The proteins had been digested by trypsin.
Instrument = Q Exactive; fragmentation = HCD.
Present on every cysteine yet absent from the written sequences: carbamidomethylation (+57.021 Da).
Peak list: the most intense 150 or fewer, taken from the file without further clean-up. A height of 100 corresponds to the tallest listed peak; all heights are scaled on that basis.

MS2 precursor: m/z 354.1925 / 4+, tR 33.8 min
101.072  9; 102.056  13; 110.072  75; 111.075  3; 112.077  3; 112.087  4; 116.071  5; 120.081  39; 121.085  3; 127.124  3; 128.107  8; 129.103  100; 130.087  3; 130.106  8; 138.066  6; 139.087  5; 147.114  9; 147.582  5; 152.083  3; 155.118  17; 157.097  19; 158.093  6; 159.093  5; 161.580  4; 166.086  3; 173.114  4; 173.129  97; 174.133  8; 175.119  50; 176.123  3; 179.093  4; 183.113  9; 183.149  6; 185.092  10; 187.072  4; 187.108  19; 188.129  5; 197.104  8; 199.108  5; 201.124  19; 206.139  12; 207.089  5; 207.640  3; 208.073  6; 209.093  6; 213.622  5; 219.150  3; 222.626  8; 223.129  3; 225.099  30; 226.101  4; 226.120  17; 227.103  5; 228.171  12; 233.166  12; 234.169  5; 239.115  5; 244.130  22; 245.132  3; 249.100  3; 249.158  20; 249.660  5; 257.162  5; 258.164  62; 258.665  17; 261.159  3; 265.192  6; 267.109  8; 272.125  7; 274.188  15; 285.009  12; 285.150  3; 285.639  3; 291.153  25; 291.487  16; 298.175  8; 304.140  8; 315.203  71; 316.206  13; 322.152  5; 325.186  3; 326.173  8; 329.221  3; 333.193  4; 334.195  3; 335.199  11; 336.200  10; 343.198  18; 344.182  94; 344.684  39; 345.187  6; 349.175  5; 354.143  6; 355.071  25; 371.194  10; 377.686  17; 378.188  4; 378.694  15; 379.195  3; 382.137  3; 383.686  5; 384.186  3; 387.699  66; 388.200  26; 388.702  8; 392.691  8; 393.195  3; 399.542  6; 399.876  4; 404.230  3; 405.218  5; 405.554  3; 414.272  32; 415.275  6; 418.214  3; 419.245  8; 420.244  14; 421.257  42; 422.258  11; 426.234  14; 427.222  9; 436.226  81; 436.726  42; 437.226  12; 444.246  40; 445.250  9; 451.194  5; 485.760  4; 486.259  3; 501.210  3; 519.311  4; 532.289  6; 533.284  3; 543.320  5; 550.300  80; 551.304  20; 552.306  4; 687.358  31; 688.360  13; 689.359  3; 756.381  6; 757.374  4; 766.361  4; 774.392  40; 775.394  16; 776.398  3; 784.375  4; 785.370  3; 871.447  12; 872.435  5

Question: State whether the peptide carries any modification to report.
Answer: No.

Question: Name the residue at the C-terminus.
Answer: Residue: arginine (R).

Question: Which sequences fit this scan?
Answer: TVKDVPSHEFVR - 99%

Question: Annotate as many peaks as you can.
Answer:
175.119	y1
274.188	y2
421.257	y3
550.300	y4
687.358	y5
344.182	y5++
774.392	y6
387.699	y6++
871.447	y7
436.226	y7++
291.153	y7+++
485.760	y8++
405.218	y10+++
201.124	b2
329.221	b3
444.246	b4
222.626	b4++
543.320	b5
158.093	y1-NH3
257.162	y2-NH3
404.230	y3-NH3
532.289	y4-H2O
756.381	y6-H2O
183.113	b2-H2O
426.234	b4-H2O
427.222	b4-NH3
213.622	b4-H2O++
173.129	a2
157.097	PS-CO internal
185.092	PS internal
197.104	SH-CO internal
207.089	SH-H2O internal
225.099	SH internal
228.171	VK internal
239.115	HE-CO internal
244.130	KD internal
249.100	HE-H2O internal
267.109	HE internal
304.140	PSH-H2O internal
322.152	PSH internal
343.198	VKD internal
354.143	SHE internal
451.194	PSHE internal
501.210	SHEF internal
102.056	Imm-E
110.072	Imm-H
112.087	Imm-R-NH3
120.081	Imm-F
111.075	Imm-H iso1
121.085	Imm-F iso1
174.133	a2 iso1
176.123	y1 iso1
223.129	b4++ iso1
226.101	SH internal iso1
245.132	KD internal iso1
291.487	y7+++ iso1
344.684	y5++ iso1
345.187	y5++ iso2
388.200	y6++ iso1
388.702	y6++ iso2
405.554	y10+++ iso1
422.258	y3 iso1
436.726	y7++ iso1
437.226	y7++ iso2
445.250	b4 iso1
486.259	y8++ iso1
551.304	y4 iso1
552.306	y4 iso2
688.360	y5 iso1
689.359	y5 iso2
775.394	y6 iso1
776.398	y6 iso2